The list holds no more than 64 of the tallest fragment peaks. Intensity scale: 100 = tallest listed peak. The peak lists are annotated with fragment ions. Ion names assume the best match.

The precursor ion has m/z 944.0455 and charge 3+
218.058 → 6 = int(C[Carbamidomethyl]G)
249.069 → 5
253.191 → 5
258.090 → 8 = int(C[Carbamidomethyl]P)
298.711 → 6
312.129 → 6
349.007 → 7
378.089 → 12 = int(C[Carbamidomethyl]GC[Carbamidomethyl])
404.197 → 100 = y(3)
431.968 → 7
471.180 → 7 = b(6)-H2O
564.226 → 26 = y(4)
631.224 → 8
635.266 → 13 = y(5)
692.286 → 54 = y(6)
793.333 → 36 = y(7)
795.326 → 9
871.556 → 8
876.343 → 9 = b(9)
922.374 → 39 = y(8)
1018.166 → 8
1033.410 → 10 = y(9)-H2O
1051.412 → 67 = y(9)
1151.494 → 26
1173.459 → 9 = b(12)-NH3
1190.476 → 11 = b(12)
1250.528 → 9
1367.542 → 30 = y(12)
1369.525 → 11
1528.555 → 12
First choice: GTSGDAC[Carbamidomethyl]NLEQGLC[Carbamidomethyl]GC[Carbamidomethyl]VEETGAC[Carbamidomethyl]PC[Carbamidomethyl]K
Posterior probability: 0.90
Formula: C108H176N34O45S5
Calculated monoisotopic mass: 2829.1132 Da
Protein match: Laminin subunit alpha-1 (LAMA1, P25391)
Location: 1096-1121
Precursor neutral mass: 2829.115 Da
Order not shown by the fragments: G1-L9, E10-G12, L13-C14, G15-V17, P24-K26

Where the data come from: The sample was prepared from Homo sapiens. Exosomes isolated from cell line culture supernatants, efficiently solubilized and digested; LC-MS/MS on a Q Exactive. Recorded for this sample: strain: OVCAR3; material: exosomes from cell culture; health: epithelial ovarian cancer; method: Q Exactive LC-MS/MS. Protease used: trypsin. Fragmentation mode: HCD.